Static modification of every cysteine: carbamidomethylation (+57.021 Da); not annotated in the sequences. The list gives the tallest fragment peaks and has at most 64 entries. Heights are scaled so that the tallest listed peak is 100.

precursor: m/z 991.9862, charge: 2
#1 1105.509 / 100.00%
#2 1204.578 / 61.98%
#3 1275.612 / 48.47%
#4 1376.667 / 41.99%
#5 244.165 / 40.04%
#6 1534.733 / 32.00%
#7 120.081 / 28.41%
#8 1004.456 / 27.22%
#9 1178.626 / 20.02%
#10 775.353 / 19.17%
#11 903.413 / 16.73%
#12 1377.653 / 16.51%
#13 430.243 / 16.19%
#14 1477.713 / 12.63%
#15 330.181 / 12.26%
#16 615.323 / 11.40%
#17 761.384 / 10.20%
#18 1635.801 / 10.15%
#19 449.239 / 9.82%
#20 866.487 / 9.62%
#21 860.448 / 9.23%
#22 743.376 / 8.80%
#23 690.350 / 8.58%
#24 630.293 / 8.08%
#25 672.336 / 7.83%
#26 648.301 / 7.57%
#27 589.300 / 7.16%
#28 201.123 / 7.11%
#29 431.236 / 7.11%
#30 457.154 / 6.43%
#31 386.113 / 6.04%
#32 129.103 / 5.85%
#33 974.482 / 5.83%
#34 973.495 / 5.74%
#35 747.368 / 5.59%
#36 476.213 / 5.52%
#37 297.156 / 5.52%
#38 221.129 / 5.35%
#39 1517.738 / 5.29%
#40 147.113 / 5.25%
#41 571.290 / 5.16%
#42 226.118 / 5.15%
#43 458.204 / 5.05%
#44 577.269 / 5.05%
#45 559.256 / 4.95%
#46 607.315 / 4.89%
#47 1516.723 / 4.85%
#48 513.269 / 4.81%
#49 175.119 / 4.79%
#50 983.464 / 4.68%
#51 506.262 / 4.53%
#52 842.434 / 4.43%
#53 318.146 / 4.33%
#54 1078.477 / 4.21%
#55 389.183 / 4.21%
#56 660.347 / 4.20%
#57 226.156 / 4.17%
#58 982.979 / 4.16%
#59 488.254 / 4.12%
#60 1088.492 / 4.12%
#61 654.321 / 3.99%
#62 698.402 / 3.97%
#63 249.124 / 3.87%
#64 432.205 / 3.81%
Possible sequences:
1) LSFTGTTAVTTQCGQWPK | high
Matched intensity: 74%; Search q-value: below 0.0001; Residues the ladder does not order: L1-S2, F3-T4, G14-Q15
Ions assigned: 147.11: y1 | 244.17: y2 | 430.24: y3 | 615.32: y5 | 775.35: y6 | 903.41: y7 | 1004.46: y8 | 1105.51: y9 | 1204.58: y10 | 1275.61: y11 | 1376.67: y12 | 1477.71: y13 | 1534.73: y14 | 201.12: b2 | 449.24: b4 | 506.26: b5 | 607.32: b6 | 129.10: y1-H2O | 226.16: y2-H2O | 1088.49: y9-NH3 | 1516.72: y14-H2O | 330.18: b3-H2O | 488.25: b5-H2O | 589.30: b6-H2O | 690.35: b7-H2O | 761.38: b8-H2O | 860.45: b9-H2O | 982.98: parent-H2O++ | 983.46: parent-NH3++ | 221.13: FT-CO internal | 249.12: FT internal | 120.08: immonium F | 1517.74: y14-H2O 13C

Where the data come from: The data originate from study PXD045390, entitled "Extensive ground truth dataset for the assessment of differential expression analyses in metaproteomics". Digestion enzyme: trypsin. How were the spectra acquired? On Orbitrap Exploris 480, using HCD.